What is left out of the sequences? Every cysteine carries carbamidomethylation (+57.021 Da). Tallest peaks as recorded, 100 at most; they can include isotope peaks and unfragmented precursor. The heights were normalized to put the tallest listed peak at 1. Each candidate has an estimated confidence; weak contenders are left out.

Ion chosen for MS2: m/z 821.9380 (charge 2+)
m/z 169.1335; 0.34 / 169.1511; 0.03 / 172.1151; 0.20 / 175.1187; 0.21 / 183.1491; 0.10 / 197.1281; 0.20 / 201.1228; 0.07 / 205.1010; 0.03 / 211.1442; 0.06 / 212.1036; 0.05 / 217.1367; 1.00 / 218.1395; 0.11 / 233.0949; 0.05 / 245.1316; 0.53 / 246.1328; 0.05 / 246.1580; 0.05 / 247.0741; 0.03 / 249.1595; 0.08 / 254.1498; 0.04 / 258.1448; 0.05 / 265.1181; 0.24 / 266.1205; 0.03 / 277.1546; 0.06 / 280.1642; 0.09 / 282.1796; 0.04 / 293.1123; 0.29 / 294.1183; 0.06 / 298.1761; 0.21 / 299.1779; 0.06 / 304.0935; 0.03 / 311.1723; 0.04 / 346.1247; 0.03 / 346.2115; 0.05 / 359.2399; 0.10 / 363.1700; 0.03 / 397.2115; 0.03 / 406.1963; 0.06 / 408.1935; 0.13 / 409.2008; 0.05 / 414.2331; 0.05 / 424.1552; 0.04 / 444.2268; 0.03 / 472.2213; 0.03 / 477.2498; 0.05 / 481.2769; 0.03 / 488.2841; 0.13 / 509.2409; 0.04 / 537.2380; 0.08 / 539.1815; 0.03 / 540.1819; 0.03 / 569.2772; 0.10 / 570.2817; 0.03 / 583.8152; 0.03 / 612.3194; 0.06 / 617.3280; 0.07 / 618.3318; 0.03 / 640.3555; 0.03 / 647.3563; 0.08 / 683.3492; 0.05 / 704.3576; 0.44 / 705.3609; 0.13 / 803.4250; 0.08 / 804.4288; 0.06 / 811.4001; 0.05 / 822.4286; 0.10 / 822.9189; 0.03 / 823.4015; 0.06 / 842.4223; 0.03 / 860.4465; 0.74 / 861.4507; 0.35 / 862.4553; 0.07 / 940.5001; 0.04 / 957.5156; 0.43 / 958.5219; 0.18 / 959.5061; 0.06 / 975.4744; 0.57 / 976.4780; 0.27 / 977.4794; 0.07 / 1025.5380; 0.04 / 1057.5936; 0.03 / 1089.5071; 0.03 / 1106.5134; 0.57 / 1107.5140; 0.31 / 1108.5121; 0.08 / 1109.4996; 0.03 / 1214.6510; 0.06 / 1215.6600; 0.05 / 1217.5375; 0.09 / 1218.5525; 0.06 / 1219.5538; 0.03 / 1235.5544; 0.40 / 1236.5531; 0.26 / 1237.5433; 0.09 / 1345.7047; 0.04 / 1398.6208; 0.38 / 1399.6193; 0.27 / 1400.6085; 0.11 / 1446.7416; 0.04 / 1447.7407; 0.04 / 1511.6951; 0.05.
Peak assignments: 169.1335 a2, 197.1281 b2, 258.1448 y2-NH3, 280.1642 b3-H2O, 298.1761 b3, 299.1779 b3 isotope, 346.2115 y3, 477.2498 y4, 569.2772 b6-H2O, 570.2817 b6-H2O isotope, 647.3563 y6, 940.5001 y9-NH3, 957.5156 y9, 958.5219 y9 isotope, 1214.6510 y12, 1215.6600 y12 isotope, 1345.7047 y13, 1446.7416 y14, 1447.7407 y14 isotope
Best hit: PVTMGTVPNVGLMAQK [confident, 99%]
Precursor mass error: +2.0 ppm; Explained intensity: 17%; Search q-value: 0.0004; From protein: Isocitrate dehydrogenase [NADP] (icdA, Q1LGX5); Protein's organism: Cupriavidus metallidurans

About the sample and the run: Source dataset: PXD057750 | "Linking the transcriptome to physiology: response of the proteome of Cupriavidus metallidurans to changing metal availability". The origin of the sample is Cupriavidus metallidurans CH34. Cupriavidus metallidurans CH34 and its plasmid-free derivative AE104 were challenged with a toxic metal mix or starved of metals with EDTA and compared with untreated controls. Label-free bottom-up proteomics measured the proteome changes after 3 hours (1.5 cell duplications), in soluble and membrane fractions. Ultrasonication, ultracentrifugation into soluble and membrane fractions, SP3 digestion with trypsin/Lys-C, C18 cleanup; 180 min nanoLC gradient, Orbitrap Exploris 480 with FAIMS, label-free. Proteins were subjected to digestion with trypsin. Acquisition: HCD on Orbitrap Exploris 480.